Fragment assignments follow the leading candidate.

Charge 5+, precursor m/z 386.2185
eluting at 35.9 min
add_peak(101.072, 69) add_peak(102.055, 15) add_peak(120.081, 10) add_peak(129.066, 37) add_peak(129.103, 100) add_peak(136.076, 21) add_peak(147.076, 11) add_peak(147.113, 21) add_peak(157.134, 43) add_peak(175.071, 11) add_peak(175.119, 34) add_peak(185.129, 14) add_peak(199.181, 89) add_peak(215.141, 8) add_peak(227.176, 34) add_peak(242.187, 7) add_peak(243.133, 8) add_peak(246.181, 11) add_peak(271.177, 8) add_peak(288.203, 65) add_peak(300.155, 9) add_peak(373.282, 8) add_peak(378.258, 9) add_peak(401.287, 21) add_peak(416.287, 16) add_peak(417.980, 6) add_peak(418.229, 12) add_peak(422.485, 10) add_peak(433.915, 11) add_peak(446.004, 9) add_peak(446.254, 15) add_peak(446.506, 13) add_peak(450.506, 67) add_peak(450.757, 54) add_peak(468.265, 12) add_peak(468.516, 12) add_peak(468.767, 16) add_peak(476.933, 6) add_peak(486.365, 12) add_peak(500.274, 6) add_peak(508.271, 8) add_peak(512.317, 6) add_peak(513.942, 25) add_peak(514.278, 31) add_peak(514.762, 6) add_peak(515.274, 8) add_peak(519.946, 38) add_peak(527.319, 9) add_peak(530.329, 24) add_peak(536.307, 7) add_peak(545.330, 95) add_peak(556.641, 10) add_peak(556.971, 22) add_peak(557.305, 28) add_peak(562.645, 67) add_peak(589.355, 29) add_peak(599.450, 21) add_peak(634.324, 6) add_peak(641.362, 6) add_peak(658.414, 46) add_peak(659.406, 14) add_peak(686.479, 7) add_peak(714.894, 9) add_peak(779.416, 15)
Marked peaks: [(101.072, "a2"), (102.055, "imm(E)"), (129.066, "b2"), (175.119, "y1"), (271.177, "y2-NH3"), (288.203, "y2"), (401.287, "y3"), (433.915, "y10^3"), (476.933, "y11^3"), (500.274, "internal LKEE"), (512.317, "y4-H2O"), (519.946, "y12^3"), (530.329, "y4"), (562.645, "y13^3"), (641.362, "y5-H2O"), (714.894, "y11^2"), (779.416, "y12^2")]
Best candidate: GALKEEQRDKLEEILR [0.99]
Mods: none | Precursor mass error: +1.4 ppm | Explained intensity: 30% | Bond coverage: 9 of 15 | Protein match: U2 snRNP-associated SURP motif-containing protein (U2SURP, O15042) | Organism: Homo sapiens | Observed mass: 1926.056 Da | Residues whose order the peaks leave open: G1-A2, Q7-E12

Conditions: Source organism: Homo sapiens. Recorded for this sample: strain: HEK293T; medium: DMEM with 10% fetal calf serum and 2 mM glutamine; method: Q Exactive, HCD, label-free. The digesting enzyme was trypsin. The fragmentation method was HCD.